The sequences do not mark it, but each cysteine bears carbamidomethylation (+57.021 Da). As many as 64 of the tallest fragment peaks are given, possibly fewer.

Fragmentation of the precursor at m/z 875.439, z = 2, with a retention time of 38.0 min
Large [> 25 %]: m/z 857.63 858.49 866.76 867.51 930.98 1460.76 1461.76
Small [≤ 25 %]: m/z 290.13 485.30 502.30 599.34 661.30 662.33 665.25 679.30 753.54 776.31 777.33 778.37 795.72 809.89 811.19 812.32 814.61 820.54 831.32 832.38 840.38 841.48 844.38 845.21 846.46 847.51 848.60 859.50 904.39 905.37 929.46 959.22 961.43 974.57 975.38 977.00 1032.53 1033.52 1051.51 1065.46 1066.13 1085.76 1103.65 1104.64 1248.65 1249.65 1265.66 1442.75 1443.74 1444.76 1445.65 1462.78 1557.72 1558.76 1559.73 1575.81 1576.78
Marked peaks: 290.13 [y2] | 502.30 [y4] | 665.25 [y5] | 778.37 [y6] | 1051.51 [y9] | 1265.66 [y11] | 485.30 [b4] | 1085.76 [b10] | 1248.65 [b11] | 1460.76 [b13] | 1575.81 [b14] | 1442.75 [b13-H2O] | 1443.74 [b13-NH3] | 1557.72 [b14-H2O] | 1558.76 [b14-NH3] | 866.76 [prec-H2O^2] | 1249.65 [b11 M+1] | 1444.76 [b13-NH3 M+1] | 1461.76 [b13 M+1] | 1559.73 [b14-NH3 M+1] | 1576.78 [b14 M+1]
Proposed peptides:
#1 QRAETLSSVLYPDDR 99%
Mods: none
Formula: C74H120N22O27
Calculated mass: 1748.8693 Da
Backbone bonds with an ion: 7 of 14
Precursor neutral mass: 1748.863 Da

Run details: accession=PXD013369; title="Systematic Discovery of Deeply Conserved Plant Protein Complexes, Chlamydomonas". The sample was obtained from Chlamydomonas reinhardtii. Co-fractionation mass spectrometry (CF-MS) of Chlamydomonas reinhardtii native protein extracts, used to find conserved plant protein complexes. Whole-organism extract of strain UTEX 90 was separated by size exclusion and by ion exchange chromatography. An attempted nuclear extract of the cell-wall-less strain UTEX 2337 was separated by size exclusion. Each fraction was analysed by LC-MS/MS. Sample details: run type: fraction series; material: whole cells; fraction: 50. Enzymatic digestion was performed using trypsin. Fragmentation used: CID. Expect fragment mass errors of up to 0.5 m/z.